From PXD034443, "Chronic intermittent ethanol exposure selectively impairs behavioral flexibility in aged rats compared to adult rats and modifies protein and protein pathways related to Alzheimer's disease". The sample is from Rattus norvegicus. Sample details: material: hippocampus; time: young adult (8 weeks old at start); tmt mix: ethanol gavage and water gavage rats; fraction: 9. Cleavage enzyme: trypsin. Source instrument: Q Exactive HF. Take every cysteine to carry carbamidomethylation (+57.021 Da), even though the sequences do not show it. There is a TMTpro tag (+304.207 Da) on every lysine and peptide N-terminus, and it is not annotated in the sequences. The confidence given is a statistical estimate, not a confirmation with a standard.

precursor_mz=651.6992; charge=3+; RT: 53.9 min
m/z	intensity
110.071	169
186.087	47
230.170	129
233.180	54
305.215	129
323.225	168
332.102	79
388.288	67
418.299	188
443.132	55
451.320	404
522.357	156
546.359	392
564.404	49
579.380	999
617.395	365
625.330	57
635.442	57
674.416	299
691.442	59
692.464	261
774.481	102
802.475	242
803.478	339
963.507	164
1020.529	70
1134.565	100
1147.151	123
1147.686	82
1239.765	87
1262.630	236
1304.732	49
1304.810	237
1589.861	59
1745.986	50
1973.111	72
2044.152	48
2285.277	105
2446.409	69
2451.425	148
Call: IQAGQCGNQIGAK
Probability correct: 0.50
Next best: LQAGQCGNQIGAK (confidence 0.50)
The I/L forms fit the peaks equally well.
Neutral mass: 1952.076 Da
Ion assignments (first sequence): int. GQ 186.087, whole tag 305.215, int. CGN 332.102, b1 418.299, y1 451.320, y2 522.357, b2 546.359, y3 579.380, b3 617.395, b4 674.416, y4 692.464, a5 774.481, b5 802.475